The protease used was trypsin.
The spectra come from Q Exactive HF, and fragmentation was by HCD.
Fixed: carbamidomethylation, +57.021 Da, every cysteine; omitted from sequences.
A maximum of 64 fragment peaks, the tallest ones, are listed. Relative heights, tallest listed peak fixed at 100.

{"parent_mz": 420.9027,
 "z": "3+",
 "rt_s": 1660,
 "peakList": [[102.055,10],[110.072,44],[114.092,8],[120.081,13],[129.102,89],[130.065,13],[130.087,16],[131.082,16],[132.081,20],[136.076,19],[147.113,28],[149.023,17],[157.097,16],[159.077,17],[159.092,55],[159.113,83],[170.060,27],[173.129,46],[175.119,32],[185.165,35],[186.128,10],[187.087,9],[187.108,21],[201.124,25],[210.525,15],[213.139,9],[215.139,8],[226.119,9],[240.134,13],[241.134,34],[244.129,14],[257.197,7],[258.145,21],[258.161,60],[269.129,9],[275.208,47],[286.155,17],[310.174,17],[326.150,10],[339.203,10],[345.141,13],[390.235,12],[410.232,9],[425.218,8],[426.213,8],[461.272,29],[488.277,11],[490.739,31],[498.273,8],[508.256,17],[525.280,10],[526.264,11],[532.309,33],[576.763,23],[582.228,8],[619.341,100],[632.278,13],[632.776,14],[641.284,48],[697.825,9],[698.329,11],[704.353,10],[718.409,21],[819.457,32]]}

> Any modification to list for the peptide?
No, none.

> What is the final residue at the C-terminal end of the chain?
Lysine (K).

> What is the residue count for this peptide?
12 residues.

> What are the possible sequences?
WVGVTVSAADKK, probability 0.99

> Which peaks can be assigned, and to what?
129.102: y_1-H2O, 130.087: y_1-NH3, 147.113: y_1, 159.092: Imm-W, 187.108: y_3-NH3++, 257.197: y_2-H2O, 258.145: y_5-NH3++, 258.161: a_2, 275.208: y_2, 286.155: b_2, 310.174: y_6++, 345.141: int SAAD, 390.235: y_3, 410.232: y_8++, 461.272: y_4, 488.277: y_10++, 525.280: b_5-H2O, 532.309: y_5, 619.341: y_6, 718.409: y_7, 819.457: y_8

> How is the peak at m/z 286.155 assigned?
Peak m/z 286.155 -> b_2: the first 2 residues (WV), charge 1+.

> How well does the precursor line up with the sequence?
Compared with the calculated m/z (420.9031), the error amounts to -0.9 ppm.